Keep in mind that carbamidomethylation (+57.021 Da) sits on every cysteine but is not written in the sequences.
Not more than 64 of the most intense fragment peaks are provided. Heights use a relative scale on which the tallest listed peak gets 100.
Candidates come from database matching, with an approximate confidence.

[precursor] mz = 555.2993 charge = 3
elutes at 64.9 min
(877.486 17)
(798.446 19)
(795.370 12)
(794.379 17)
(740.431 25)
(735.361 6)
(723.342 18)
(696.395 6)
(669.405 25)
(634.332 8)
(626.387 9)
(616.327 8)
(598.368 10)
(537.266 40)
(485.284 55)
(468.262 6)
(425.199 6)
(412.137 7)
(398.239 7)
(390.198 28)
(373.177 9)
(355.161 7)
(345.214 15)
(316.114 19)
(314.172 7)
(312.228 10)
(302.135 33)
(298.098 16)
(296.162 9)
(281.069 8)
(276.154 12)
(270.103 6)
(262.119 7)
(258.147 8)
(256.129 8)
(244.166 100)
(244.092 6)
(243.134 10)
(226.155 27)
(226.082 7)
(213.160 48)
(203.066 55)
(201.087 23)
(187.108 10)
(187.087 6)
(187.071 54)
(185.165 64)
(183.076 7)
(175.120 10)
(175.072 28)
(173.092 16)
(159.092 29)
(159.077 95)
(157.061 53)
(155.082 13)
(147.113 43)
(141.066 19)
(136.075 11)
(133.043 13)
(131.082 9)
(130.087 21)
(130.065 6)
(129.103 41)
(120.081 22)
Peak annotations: 147.113 -> y1, 244.166 -> y2, 345.214 -> y3, 626.387 -> y6, 740.431 -> y8, 877.486 -> y9, 203.066 -> b2, 302.135 -> b3, 129.103 -> y1-18, 130.087 -> y1-17, 226.155 -> y2-18, 398.239 -> y4-18, 175.072 -> a2, 312.228 -> int(VIV), 412.137 -> int(CHGG), 133.043 -> immonium C(cam)
Peptide: SDVIVLCHGGPIATPK (99%)
Modifications: only the fixed ones; Theoretical neutral mass: 1662.8763 Da; Mass error: -0.2 ppm; Explained intensity: 33%; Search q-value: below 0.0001; Protein's organism: Proteus mirabilis; Neutral mass: 1662.876 Da

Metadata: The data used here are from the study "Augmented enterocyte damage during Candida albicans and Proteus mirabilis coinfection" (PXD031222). Species in the dataset: Candida albicans and Proteus mirabilis HI4320. The sample: strain: HI4320; medium: KBM cell culture medium; treatment: none (unconditioned medium); time: 5 h. The digestion used trypsin. Tandem mass spectra were obtained on Q Exactive HF.